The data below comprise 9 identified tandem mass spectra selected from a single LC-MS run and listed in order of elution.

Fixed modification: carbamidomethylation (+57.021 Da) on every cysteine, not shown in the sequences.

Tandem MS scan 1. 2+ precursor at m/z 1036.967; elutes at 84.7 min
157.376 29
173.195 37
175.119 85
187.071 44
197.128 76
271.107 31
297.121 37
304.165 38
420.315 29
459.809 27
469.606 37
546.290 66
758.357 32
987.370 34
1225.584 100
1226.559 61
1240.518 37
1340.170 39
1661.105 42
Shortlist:
1. DASFAGGAGNPPSGEPDIEER [90%]
PTMs: none | Backbone bonds with an ion: 6 of 20 | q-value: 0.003 | Protein match: Uncharacterized protein (CHLRE_03g156700v5, A0A2K3DW27)
Identified fragments: 1225.58 (y11), 175.12 (y1), 546.29 (y4), 187.07 (b2), 304.17 (y2), 758.36 (y6)

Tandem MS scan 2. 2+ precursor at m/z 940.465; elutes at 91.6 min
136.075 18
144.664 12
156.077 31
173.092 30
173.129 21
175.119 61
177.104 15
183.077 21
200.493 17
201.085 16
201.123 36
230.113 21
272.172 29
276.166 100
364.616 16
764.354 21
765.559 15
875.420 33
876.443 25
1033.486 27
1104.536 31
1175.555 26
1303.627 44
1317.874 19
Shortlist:
1. SLGFTAGAAASAPASAASDTR [90%]
PTMs: none | Backbone bonds with an ion: 8 of 20 | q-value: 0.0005 | Protein match: SRCR domain-containing protein (CHLRE_05g240700v5, A0A2K3DT68)
Identified fragments: 276.17 (y2), 175.12 (y1), 1303.63 (y15), 201.12 (b2), 875.42 (y9), 1104.54 (y12), 173.09 (internal TA), 1033.49 (y11), 1175.56 (y13), 173.13 (a2), 230.11 (internal TAG)

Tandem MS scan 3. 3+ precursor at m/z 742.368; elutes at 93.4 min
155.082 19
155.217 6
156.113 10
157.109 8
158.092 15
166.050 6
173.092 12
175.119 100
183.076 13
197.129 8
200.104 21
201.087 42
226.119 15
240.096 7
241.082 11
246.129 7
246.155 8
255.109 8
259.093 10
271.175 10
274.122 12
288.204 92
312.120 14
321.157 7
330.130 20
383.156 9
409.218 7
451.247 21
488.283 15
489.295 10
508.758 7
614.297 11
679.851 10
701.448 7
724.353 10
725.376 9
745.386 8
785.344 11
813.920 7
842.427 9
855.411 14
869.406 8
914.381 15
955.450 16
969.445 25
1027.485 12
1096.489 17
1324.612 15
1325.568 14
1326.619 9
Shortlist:
1. (pyro)-QAAEEAERVELDRQEAEIR [99%]
PTMs: cyclisation to pyroglutamate on the N-terminus | Backbone bonds with an ion: 9 of 18 | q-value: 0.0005 | Protein match: Trichohyalin-plectin-homology domain-containing protein (CHLRE_02g078550v5, A0A2K3E0E3)
Identified fragments: 175.12 (y1), 288.20 (y2), 201.09 (internal AE), 969.45 (b17^2+), 451.25 (y7^2+), 330.13 (internal AEE), 155.08 (a2), 1096.49 (b10), 488.28 (y4), 226.12 (a3), 1324.61 (b12), 158.09 (y1-NH3), 312.12 (internal AEE-H2O), 183.08 (b2), 173.09 (internal AE-CO), 241.08 (internal EE-H2O), 259.09 (internal EE), 271.18 (y2-NH3), 383.16 (b4), 157.11 (y1-H2O), 745.39 (y6), 869.41 (b15^2+), 508.76 (y8^2+), 166.05 (b2-NH3)

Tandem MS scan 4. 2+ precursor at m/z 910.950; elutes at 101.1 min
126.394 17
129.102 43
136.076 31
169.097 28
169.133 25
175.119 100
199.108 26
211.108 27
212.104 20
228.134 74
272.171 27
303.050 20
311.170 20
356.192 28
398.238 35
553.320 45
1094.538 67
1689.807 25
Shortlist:
1. VQQLEEPWEEGALHR [90%]
PTMs: none | Backbone bonds with an ion: 5 of 14 | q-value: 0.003 | Protein match: Uncharacterized protein (CHLRE_13g562250v5, A0A2K3CZ11)
Identified fragments: 175.12 (y1), 228.13 (b2), 1094.54 (y9), 553.32 (y5), 356.19 (b3), 211.11 (b2-NH3)

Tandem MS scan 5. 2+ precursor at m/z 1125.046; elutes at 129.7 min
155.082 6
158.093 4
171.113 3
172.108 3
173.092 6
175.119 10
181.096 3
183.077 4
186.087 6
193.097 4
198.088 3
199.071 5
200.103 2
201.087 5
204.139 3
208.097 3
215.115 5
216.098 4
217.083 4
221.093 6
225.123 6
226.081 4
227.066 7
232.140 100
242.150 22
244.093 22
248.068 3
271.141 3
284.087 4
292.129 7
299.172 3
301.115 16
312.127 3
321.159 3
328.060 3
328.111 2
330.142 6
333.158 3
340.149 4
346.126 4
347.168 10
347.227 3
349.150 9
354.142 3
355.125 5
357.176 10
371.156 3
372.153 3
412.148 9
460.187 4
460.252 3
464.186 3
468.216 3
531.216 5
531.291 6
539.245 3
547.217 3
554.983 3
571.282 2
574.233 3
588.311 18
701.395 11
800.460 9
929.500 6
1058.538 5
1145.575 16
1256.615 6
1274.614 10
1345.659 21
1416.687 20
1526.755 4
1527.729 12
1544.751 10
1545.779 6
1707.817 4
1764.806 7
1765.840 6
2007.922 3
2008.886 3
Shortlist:
1. LQDQGYQAAESEEVLGALDGR [99%]
PTMs: none | Backbone bonds with an ion: 18 of 20 | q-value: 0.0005
Identified fragments: 232.14 (y2), 242.15 (b2), 244.09 (internal QD), 1345.66 (y13), 1416.69 (y14), 588.31 (y6), 1145.58 (y11), 301.12 (internal DQG), 1527.73 (y15-NH3), 701.40 (y7), 175.12 (y1), 357.18 (b3), 347.17 (y3), 1274.61 (y12), 1544.75 (y15), 349.15 (internal QGY), 800.46 (y8), 292.13 (internal YQ), 225.12 (b2-NH3), 173.09 (internal AE-CO), 929.50 (y9), 221.09 (internal GY), 186.09 (internal QG), 531.29 (y5), 330.14 (y3-NH3), 1256.62 (y12-H2O), 201.09 (internal AE), 1058.54 (y10), 215.12 (y2-NH3), 199.07 (internal ES-H2O), 1707.82 (y16), 193.10 (internal GY-CO), 1526.76 (y15-H2O), 340.15 (b3-NH3), 346.13 (internal ESE), 158.09 (y1-NH3), 217.08 (internal ES), 183.08 (internal AE-H2O), 216.10 (internal QD-CO), 171.11 (internal LG), 2007.92 (y19), 372.15 (internal QDQ), 460.25 (y4), 271.14 (internal QAA), 172.11 (internal QA-CO), 468.22 (b4-NH3), 571.28 (y6-NH3), 200.10 (internal QA), 328.11 (internal ESE-H2O)

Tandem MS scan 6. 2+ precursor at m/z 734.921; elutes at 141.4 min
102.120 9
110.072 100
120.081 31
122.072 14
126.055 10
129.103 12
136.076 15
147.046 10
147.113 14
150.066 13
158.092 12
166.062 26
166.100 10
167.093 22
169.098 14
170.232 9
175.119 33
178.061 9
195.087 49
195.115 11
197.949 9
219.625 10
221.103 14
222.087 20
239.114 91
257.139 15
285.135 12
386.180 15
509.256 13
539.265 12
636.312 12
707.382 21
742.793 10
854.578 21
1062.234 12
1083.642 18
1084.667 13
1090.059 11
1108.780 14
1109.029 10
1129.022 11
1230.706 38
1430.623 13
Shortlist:
1. THFNDQLVLLLR [90%]
PTMs: none | Backbone bonds with an ion: 4 of 11 | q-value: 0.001
Identified fragments: 110.07 (Imm-H), 239.11 (b2), 1230.71 (y10), 175.12 (y1), 120.08 (Imm-F), 854.58 (y7), 1083.64 (y9), 386.18 (b3), 257.14 (internal HF-CO), 221.10 (b2-H2O), 158.09 (y1-NH3), 285.14 (internal HF)

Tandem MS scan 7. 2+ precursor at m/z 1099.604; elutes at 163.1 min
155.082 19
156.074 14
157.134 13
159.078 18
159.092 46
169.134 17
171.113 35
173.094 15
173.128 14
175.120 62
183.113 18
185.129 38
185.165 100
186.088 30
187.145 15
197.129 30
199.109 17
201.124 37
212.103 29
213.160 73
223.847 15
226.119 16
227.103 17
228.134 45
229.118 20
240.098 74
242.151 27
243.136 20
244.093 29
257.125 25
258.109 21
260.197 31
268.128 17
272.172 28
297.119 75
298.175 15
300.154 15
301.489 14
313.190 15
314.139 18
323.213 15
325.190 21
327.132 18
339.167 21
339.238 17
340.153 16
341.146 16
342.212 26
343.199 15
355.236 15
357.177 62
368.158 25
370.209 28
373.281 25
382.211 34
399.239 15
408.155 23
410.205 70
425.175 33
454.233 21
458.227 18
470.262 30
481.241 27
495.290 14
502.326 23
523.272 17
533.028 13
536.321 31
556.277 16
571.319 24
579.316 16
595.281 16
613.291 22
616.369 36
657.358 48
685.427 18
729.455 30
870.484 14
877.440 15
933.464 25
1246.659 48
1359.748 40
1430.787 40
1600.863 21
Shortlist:
1. LVEQGAGLAIGEETTLNELLK [99%]
PTMs: none | Backbone bonds with an ion: 11 of 20 | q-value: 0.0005 | Protein match: Cilia- and flagella-associated protein 58 central coiled coil domain-containing protein (CHLRE_13g584400v5, A8HUA7)
Identified fragments: 185.17 (a2), 213.16 (b2), 357.18 (internal VEQ), 1246.66 (y11), 1359.75 (y12), 1430.79 (y13), 616.37 (y5), 260.20 (y2), 729.46 (y6), 186.09 (internal GAG), 470.26 (b4), 242.15 (internal AGL), 257.13 (internal QGA), 373.28 (y3), 502.33 (y4), 339.17 (internal VEQ-H2O), 1600.86 (y15), 458.23 (internal TLNE), 300.15 (internal IGE), 313.19 (internal AGLA), 355.24 (internal GLAI)

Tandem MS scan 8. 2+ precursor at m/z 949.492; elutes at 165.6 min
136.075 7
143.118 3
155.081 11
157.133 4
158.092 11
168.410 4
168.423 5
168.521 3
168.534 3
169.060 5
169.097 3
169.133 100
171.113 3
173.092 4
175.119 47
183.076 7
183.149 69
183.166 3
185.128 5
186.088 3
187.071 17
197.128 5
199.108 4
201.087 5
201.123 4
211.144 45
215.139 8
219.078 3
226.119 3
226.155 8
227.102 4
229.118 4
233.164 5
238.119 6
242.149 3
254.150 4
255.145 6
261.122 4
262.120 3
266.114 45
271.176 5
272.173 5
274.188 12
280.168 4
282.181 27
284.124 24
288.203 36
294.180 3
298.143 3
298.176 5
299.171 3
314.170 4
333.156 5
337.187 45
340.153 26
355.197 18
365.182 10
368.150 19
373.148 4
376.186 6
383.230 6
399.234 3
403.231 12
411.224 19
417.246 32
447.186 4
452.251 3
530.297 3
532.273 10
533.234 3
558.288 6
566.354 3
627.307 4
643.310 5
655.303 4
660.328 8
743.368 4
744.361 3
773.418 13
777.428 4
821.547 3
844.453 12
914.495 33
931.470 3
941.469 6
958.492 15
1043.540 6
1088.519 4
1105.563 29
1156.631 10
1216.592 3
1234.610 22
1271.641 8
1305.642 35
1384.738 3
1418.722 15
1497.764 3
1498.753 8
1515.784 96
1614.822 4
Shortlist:
1. EGPVPLAEFNALQDELR [99%]
PTMs: none | Backbone bonds with an ion: 15 of 16 | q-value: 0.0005 | Protein match: AAA+ ATPase domain-containing protein (CHLRE_02g107050v5, A0A2K3E2P7)
Identified fragments: 169.13 (internal PV-CO), 1515.78 (y13), 183.15 (internal PL-CO), 175.12 (y1), 266.11 (b3-H2O), 211.14 (internal PL), 288.20 (y2), 1305.64 (y11), 417.25 (y3), 1105.56 (y9), 282.18 (internal PLA), 284.12 (b3), 1234.61 (y10), 411.22 (internal PLAE), 187.07 (b2), 958.49 (y8), 1418.72 (y12), 773.42 (y6), 844.45 (y7), 158.09 (y1-NH3), 155.08 (internal GP), 365.18 (b4-H2O), 532.27 (y4), 1498.75 (y13-NH3), 660.33 (y5), 183.08 (internal AE-H2O), 558.29 (internal PLAEF), 941.47 (y8-NH3), 185.13 (internal LA), 197.13 (internal PV), 333.16 (internal FNA), 201.09 (internal AE), 169.06 (b2-H2O), 271.18 (y2-NH3), 643.31 (y5-NH3), 173.09 (internal AE-CO), 254.15 (internal GPV), 314.17 (internal LAE), 157.13 (internal LA-CO), 399.23 (y3-H2O), 294.18 (internal PVP), 1216.59 (y10-H2O), 299.17 (internal NAL), 186.09 (internal NA), 242.15 (internal LQ), 262.12 (internal FN), 1497.76 (y13-H2O)

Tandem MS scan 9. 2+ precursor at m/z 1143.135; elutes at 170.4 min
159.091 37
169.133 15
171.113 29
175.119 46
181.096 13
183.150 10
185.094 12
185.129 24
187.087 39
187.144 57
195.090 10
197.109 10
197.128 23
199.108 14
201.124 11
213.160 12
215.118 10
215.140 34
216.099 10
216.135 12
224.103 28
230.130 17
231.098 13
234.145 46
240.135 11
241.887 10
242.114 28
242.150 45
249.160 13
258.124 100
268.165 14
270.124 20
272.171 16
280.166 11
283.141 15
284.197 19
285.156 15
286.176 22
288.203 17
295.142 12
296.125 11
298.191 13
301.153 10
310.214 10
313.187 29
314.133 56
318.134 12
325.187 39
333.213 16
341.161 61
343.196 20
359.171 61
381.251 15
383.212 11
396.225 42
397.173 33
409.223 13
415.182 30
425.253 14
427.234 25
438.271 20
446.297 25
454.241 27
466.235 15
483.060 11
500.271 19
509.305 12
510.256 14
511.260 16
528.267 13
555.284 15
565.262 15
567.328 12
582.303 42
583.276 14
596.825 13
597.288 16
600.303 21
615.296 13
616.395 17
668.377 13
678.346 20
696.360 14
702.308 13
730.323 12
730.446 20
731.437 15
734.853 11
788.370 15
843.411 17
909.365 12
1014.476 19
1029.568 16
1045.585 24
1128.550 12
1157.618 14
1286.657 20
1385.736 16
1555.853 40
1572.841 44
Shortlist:
1. AWTIAGLPTDTLSVENGIIVSK [90%]
PTMs: none | Backbone bonds with an ion: 9 of 21 | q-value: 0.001 | Protein match: Uncharacterized protein (CHLRE_09g392282v5, A0A2K3DE97)
Identified fragments: 258.12 (b2), 359.17 (b3), 341.16 (b3-H2O), 314.13 (internal PTD), 234.15 (y2), 242.15 (internal IAG), 1572.84 (y15), 582.30 (b6-H2O), 159.09 (Imm-W), 415.18 (internal PTDT), 454.24 (b4-H2O), 446.30 (y4), 1045.59 (y10), 286.18 (internal TIA), 730.45 (y7), 343.20 (internal TIAG), 284.20 (internal GII), 616.40 (y6), 230.13 (a2), 333.21 (y3), 285.16 (internal NGI), 268.17 (internal GLP), 528.27 (internal PTDTL), 615.30 (internal PTDTLS), 216.14 (y2-H2O), 296.13 (internal PTD-H2O)

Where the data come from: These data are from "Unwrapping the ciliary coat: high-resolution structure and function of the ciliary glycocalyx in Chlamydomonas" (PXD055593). Source species: Chlamydomonas reinhardtii. The study characterises the ciliary glycocalyx of Chlamydomonas reinhardtii, whose main component is the mucin-like glycoprotein FMG1B, using cryo-EM, cryo-ET and proteomics, and compares wild type with fmg1b and fmg1a-fmg1b mutants. The runs deposited here are in-source CID LC-MS/MS analyses of isolated cilia from the wild-type strain, used to identify N-glycosites of FMG1B. Enzymatic digestion was performed using trypsin. Instrument: Q Exactive HF; fragmentation: HCD.